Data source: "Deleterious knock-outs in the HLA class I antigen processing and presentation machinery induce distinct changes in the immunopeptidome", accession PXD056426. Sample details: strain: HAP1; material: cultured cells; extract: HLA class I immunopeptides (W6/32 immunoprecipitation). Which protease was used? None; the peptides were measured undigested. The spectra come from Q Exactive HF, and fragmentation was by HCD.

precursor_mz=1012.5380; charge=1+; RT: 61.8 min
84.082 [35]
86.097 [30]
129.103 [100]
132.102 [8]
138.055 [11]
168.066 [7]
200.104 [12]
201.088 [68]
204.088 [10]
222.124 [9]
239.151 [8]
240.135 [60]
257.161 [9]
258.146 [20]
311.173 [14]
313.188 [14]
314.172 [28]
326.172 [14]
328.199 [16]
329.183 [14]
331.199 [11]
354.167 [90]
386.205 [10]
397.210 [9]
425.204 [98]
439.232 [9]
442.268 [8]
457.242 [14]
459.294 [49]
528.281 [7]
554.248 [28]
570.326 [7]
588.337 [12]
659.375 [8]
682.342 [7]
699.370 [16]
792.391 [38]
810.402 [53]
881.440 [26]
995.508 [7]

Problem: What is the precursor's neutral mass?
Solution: 1011.531 Da, obtained as 1 × (m/z − 1.00728).

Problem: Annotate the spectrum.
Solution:
425.204	b(4)
354.167	b(3)
201.088	internal-AE
240.135	internal-EK-H2O
810.402	b(7)
459.294	y(4)
792.391	b(7)-H2O
84.082	imm(K-NH3)
86.097	imm(L/I)
314.172	internal-EIA
554.248	b(5)
881.440	b(8)
258.146	internal-EK
328.199	internal-KQA
457.242	internal-AEKQ
313.188	y(3)-H2O
326.172	a(3)
311.173	internal-AEK-H2O
329.183	internal-AEK
200.104	internal-QA
588.337	y(5)
331.199	y(3)
386.205	internal-EKQ
397.210	a(4)
257.161	internal-KQ
132.102	y(1)
659.375	y(6)
442.268	y(4)-NH3
995.508	parent-NH3
682.342	b(6)
570.326	y(5)-H2O

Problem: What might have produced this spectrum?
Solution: [Gln->pyro-Glu]-QEIAEKQAL
P(correct): 99%

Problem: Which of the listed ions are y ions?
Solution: y1, y3, y4, y5 and y6.

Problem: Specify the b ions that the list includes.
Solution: b3, b4, b5, b6, b7 and b8.

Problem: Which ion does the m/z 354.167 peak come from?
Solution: The ion observed at m/z 354.167 is b(3). It represents the first 3 residues (QEI), charge 1+.

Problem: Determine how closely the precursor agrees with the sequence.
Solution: Calculated m/z 1012.5310 implies an error of +7.0 ppm.